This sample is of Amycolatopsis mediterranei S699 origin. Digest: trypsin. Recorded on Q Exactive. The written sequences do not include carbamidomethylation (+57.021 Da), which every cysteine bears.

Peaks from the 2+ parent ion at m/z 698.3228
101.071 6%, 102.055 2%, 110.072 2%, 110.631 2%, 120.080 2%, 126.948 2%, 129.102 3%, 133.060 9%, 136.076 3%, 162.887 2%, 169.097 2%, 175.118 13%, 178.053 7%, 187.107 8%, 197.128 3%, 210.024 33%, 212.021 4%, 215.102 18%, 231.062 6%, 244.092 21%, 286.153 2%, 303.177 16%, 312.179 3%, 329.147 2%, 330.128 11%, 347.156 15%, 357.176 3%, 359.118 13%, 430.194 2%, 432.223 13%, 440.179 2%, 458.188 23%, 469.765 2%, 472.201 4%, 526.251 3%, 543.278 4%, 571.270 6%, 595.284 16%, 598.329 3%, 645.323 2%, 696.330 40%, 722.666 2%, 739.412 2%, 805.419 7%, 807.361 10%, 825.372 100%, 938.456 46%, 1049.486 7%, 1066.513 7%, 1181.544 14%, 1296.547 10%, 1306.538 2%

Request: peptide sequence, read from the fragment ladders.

Since the precursor at m/z 698.3228 has charge 2+, its neutral mass is 1394.631 Da.

From the C-terminus, the y series, with water plus one proton (19.018) as its origin:
y1 175.118: +156.100 = R
y2 303.177: +128.059 = Q
y3 432.223: +129.046 = E
y4 595.284: +163.061 = Y
y5 696.330: +101.046 = T
y6 825.372: +129.042 = E
y7 938.456: +113.084 = L/I
y8 1066.513: +128.057 = Q
y9 1181.544: +115.031 = D
End of the y ladder to MH+: 214.09 = a gap consistent with D + V

b ladder from the N-terminus, baseline proton = 1.007:
b2 215.102: +214.095 = a gap consistent with D + V
b3 330.128: +115.026 = D
b4 458.188: +128.060 = Q
b5 571.270: +113.082 = L/I

So far the sequence reads <214.095>DQLETYEQR, with masses in place of the unread parts. Any L could be I.

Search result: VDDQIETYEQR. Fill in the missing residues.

214.095 Da is VD, whose residues add up to 214.095.
Its calculated mass is 1394.631 Da, and the precursor gives 1394.631.

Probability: 0.99
Fragment matches: 175.118 = y1, 303.177 = y2, 432.223 = y3, 595.284 = y4, 696.330 = y5, 825.372 = y6, 938.456 = y7, 1066.513 = y8, 1181.544 = y9, 215.102 = b2, 330.128 = b3, 458.188 = b4, 571.270 = b5, 286.153 = y2-17, 807.361 = y6-18, 1049.486 = y8-17, 440.179 = b4-18, 187.107 = a2, 430.194 = a4, 543.278 = a5, 231.062 = internal DD, 244.092 = internal DQ, 357.176 = internal DQI, 359.118 = internal DDQ, 472.201 = internal DDQI, 101.071 = imm. Q, 102.055 = imm. E, 136.076 = imm. Y